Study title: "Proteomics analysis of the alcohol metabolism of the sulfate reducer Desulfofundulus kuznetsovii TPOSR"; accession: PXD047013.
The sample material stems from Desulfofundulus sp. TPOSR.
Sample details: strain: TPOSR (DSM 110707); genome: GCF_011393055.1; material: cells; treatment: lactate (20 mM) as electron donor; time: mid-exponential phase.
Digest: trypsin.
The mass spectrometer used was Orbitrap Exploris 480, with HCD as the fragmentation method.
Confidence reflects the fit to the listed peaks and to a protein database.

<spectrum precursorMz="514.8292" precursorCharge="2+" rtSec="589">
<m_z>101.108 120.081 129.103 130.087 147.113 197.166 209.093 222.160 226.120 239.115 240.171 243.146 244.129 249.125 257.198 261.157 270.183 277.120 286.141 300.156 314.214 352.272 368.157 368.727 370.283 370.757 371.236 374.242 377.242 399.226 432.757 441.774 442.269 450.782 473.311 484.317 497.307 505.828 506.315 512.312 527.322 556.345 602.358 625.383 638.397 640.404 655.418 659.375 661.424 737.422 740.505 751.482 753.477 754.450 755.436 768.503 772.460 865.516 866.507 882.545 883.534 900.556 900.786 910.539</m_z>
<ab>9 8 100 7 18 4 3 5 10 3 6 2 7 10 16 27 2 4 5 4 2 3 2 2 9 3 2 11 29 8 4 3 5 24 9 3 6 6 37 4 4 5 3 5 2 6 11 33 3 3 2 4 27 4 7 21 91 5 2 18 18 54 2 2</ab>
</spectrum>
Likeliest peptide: KKLGEVLNK
Chance of being right: 99%
Mods: none | Elemental formula: C46H85N13O13 | Precursor error: +4.7 ppm | From protein: ATP synthase subunit delta (atpH, A0A1M6HNW3) | Protein positions: 124-132 | Precursor neutral mass: 1027.644 Da
Fragment matches: 129.103 = y1-H2O | 772.460 = y7 | 900.556 = y8 | 506.315 = p-NH3++ | 659.375 = y6 | 261.157 = y2 | 450.782 = y8++ | 768.503 = b7 | 882.545 = b8 | 883.534 = y8-NH3 | 147.113 = y1 | 257.198 = b2 | 374.242 = y3 | 655.418 = b6 | 370.283 = b3 | 101.108 = a1 | 473.311 = y4 | 399.226 = internal-LGEV | 130.087 = y1-NH3 | 244.129 = y2-NH3 | 755.436 = y7-NH3 | 240.171 = b2-NH3 | 505.828 = p-H2O++ | 556.345 = b5 | 442.269 = y8-NH3++ | 865.516 = b8-NH3 | 286.141 = internal-GEV | 300.156 = internal-LGE | 754.450 = y7-H2O | 751.482 = b7-NH3 | 352.272 = b3-H2O | 602.358 = y5 | 441.774 = b8++ | 243.146 = y2-H2O | 740.505 = a7